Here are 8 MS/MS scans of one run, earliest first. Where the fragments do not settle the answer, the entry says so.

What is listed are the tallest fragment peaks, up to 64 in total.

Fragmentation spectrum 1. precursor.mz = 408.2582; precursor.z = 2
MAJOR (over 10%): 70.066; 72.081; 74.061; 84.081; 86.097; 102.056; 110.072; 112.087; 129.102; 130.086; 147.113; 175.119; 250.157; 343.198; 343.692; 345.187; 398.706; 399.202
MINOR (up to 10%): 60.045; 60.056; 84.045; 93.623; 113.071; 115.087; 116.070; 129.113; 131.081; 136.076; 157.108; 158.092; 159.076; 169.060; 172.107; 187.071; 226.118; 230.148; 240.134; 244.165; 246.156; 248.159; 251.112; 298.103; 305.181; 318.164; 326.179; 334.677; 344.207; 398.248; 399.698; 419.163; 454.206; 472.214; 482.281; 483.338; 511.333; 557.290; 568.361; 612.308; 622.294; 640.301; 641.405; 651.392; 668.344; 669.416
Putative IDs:
1) RQIIGTK: confident, 98%
Monoisotopic mass: 814.5025 Da
Backbone bonds with an ion: 4 of 6
Protein: E3 ubiquitin-protein ligase Midline-1 (MID1, O15344)
Species: Homo sapiens
Assigned peaks: 147.11 y1, 248.16 y2, 305.18 y3, 398.25 b3, 511.33 b4, 568.36 b5, 129.10 y1-H2O, 130.09 y1-NH3, 230.15 y2-H2O, 641.41 y6-H2O, 651.39 b6-H2O, 129.11 a1, 483.34 a4, 74.06 imm(T), 84.05 imm(Q-NH3), 84.08 imm(K-NH3), 86.10 imm(L/I), 112.09 imm(R-NH3)

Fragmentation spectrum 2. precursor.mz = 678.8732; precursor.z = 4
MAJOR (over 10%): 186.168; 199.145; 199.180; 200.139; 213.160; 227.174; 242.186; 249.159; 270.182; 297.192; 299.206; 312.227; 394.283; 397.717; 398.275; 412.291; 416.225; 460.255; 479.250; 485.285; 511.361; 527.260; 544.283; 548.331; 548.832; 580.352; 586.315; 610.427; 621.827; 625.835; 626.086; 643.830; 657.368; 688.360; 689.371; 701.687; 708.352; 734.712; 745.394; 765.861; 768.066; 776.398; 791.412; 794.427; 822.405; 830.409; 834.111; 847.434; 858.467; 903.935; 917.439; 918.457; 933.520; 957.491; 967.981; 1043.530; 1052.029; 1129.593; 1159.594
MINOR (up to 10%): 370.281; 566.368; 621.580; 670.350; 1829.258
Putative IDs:
1) VIKAVVPAKYLDEDTIYHLQPSGR: confident, 99%
Monoisotopic mass: 2711.4647 Da
Backbone bonds with an ion: 17 of 23
Protein: S-adenosylmethionine synthase isoform type-2 (MAT2A, P31153)
Species: Homo sapiens
Assigned peaks: 416.23 y4, 544.28 y5, 657.37 y6, 794.43 y7, 397.72 y7^2, 957.49 y8, 479.25 y8^2, 586.32 y10^2, 643.83 y11^2, 708.35 y12^2, 765.86 y13^2, 822.41 y14^2, 903.94 y15^2, 967.98 y16^2, 1052.03 y18^2, 701.69 y18^3, 734.71 y19^3, 791.41 y21^3, 834.11 y22^3, 625.84 y22^4, 213.16 b2, 412.29 b4, 511.36 b5, 610.43 b6, 527.26 y5-NH3, 394.28 b4-H2O, 199.15 internal-VV, 200.14 internal-KA, 242.19 internal-IK, 270.18 internal-AVV, 297.19 internal-PAK, 299.21 internal-KAV, 398.28 internal-KAVV, 460.26 internal-PAKY, 626.09 y22^4 M+1

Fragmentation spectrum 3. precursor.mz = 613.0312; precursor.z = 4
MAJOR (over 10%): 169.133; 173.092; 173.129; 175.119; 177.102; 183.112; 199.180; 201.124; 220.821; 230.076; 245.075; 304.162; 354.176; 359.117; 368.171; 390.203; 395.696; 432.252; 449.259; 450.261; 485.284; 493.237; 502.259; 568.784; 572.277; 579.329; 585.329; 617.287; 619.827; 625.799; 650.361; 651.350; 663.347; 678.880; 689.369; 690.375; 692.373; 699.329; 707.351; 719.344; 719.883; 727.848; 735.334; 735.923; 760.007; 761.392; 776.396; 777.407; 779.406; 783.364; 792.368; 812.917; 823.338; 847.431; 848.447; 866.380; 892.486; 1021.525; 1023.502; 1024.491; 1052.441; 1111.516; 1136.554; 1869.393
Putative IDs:
1) TADRQYMEGFNDELEAFKER: confident, 99%
Monoisotopic mass: 2448.1016 Da
Backbone bonds with an ion: 17 of 19
Protein: Hsp90 co-chaperone Cdc37 (CDC37, Q16543)
Species: Homo sapiens
Assigned peaks: 175.12 y1, 304.16 y2, 432.25 y3, 579.33 y4, 650.36 y5, 779.41 y6, 390.20 y6^2, 892.49 y7, 1021.53 y8, 1136.55 y9, 568.78 y9^2, 625.80 y10^2, 699.33 y11^2, 727.85 y12^2, 792.37 y13^2, 783.36 y19^3, 173.09 b2, 572.28 b5, 735.33 b6, 368.17 b6^2, 866.38 b7, 1052.44 b9, 761.39 y6-H2O, 502.26 y8-H2O^2, 617.29 y10-NH3^2, 719.34 y12-NH3^2, 230.08 internal-ND, 245.08 internal-DE, 359.12 internal-NDE

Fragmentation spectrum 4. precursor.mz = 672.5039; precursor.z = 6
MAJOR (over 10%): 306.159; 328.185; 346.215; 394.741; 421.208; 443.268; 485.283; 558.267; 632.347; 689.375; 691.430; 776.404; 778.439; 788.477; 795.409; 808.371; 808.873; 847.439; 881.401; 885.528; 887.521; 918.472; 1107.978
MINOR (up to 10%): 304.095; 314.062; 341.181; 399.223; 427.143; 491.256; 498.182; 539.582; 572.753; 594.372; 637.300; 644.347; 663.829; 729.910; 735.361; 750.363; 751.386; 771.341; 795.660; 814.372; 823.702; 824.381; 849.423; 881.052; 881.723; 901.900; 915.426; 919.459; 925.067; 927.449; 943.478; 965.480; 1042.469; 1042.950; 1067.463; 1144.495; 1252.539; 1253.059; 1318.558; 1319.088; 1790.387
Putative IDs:
1) FIMGDSSVQDQWKELSHEDLEPPPEHIPPPPRPPK: possible, 60%
Assigned peaks: 594.37 y5, 691.43 y6, 346.22 y6^2, 788.48 y7, 394.74 y7^2, 885.53 y8, 443.27 y8^2, 729.91 y13^2, 778.44 y14^2, 304.10 internal-MGD, 421.21 internal-EPPP, 558.27 internal-DQWK

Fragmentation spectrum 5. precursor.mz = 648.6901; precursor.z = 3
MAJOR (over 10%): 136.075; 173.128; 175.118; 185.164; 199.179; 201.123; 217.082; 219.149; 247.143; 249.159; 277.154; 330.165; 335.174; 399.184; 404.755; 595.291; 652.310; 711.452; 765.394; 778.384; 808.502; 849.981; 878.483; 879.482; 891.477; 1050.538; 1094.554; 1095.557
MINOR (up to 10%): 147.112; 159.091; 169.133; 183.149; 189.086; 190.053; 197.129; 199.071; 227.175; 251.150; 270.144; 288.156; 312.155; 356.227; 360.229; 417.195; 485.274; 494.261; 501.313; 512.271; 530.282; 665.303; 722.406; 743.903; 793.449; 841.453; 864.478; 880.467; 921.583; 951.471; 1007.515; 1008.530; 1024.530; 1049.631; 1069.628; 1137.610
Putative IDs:
1) SYHLSELVQQILKTER: possible, 60%
Assigned peaks: 175.12 y1, 722.41 y12^2, 136.08 imm(Y)

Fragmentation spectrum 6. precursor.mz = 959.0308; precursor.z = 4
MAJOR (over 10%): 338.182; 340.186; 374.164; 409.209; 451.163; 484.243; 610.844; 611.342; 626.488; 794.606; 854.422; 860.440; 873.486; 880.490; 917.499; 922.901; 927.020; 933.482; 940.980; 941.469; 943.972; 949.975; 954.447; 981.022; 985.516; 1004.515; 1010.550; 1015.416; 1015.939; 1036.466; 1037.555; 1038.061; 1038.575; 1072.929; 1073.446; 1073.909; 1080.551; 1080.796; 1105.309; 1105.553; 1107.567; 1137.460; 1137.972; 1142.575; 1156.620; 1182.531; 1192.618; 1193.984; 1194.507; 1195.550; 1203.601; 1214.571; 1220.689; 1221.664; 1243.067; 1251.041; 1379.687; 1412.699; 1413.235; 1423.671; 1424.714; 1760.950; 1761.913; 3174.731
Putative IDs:
1) KIAELEMGLLHLQQNIEIPEISLPIHPMITNVAK: possible, 60%
Assigned peaks: 873.49 y8, 1010.55 y9, 1220.69 y11, 610.84 y11^2, 880.49 y16^2, 1760.95 y31^2, 611.34 b16^3, 981.02 b17^2, 1037.56 b18^2, 1038.06 b18^2 M+1

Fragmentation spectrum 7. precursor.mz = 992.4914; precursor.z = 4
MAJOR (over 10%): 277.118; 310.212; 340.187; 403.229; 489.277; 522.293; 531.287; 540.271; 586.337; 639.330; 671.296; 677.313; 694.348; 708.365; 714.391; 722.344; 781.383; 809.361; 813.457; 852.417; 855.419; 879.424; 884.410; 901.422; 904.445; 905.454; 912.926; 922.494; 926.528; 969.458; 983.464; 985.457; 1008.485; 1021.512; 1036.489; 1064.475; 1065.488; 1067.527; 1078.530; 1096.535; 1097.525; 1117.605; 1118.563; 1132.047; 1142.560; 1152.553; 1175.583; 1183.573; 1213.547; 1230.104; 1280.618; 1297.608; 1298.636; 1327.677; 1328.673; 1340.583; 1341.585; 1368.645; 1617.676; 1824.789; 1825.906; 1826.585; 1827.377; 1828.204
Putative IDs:
1) SLPEIWTLTYQQNSATPVLGPNSTANSIMASYQQQK: probable, 90%
Monoisotopic mass: 3965.9469 Da
Backbone bonds with an ion: 14 of 35
Protein: Elongator complex protein 1 (ELP1, O95163)
Species: Homo sapiens
Assigned peaks: 403.23 y3, 531.29 y4, 694.35 y5, 781.38 y6, 852.42 y7, 983.46 y8, 1096.54 y9, 1183.57 y10, 1297.61 y11, 1368.65 y12, 884.41 y16^2, 912.93 y17^2, 969.46 y18^2, 1067.53 y20^2, 677.31 y5-NH3, 1078.53 y9-H2O, 540.27 y9-NH3^2, 522.29 b5-H2O, 708.37 b6-H2O, 922.49 b8-H2O, 310.21 internal-PVL, 340.19 internal-LPE

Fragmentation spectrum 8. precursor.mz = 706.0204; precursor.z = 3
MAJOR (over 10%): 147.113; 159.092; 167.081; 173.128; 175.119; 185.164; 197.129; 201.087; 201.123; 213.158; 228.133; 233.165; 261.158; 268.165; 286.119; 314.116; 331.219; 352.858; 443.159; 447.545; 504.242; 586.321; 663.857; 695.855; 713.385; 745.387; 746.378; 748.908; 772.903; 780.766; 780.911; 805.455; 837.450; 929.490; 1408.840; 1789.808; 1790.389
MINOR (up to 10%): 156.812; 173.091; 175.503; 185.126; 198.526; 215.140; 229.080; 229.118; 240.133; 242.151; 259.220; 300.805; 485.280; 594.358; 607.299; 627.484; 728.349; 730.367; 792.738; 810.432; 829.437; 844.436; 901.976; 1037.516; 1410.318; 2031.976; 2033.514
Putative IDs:
1) [Gln->pyro-Glu]-QMAEIAVNAVLTVADM[Oxidation]ERR: probable, 90%
Monoisotopic mass: 2115.0453 Da
Backbone bonds with an ion: 8 of 18
Protein: T-complex protein 1 subunit epsilon (CCT5, P48643)
Species: Homo sapiens
Assigned peaks: 175.12 y1, 331.22 y2, 607.30 y4, 695.86 y12^2, 745.39 y13^2, 780.91 y14^2, 837.45 y15^2, 901.98 y16^2, 314.12 b3, 443.16 b4, 663.86 y12-CH4SO^2, 748.91 y14-CH4SO^2, 805.46 y15-CH4SO^2, 286.12 a3

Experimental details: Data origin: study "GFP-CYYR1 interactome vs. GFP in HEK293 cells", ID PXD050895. The sample is from Homo sapiens. The protein sample was treated with trypsin for digestion. Acquisition: HCD on Q Exactive HF-X.